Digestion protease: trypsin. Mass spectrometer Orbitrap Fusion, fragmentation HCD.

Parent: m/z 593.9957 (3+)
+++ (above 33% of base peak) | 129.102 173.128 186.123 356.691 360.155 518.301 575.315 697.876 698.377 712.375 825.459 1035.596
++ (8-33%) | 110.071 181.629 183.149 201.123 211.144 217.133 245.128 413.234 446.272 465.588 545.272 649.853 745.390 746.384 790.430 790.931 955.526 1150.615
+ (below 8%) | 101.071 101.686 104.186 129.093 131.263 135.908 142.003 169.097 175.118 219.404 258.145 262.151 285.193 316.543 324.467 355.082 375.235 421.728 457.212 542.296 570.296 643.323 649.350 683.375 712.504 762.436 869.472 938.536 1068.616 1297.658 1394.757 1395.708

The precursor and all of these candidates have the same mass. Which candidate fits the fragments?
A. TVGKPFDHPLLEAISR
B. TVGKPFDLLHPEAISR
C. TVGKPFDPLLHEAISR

Pick C, TVGKPFDPLLHEAISR.

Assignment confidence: near certain, 99%
Peaks accounted for:
y1	175.118
y2	262.151
y3	375.235
y4	446.272
y5	575.315
y6	712.375
y6^2+	356.691
y7	825.459
y7^2+	413.234
y8	938.536
y9	1035.596
y9^2+	518.301
y10	1150.615
y11^2+	649.350
y12	1394.757
y12^2+	697.876
y14^2+	790.430
b2	201.123
b3	258.145
b7	745.390
b8^2+	421.728
b9	955.526
b10	1068.616
y2-NH3	245.128
a2	173.128
internal-PL-CO	183.149
internal-GK	186.123
internal-PL	211.144
internal-VGK	285.193
internal-PFD	360.155
internal-PFDP	457.212
internal-PFDPL	570.296
internal-PFDPLL	683.375
imm(H)	110.071
y11^2+ iso1	649.853
y12^2+ iso1	698.377
y14^2+ iso1	790.931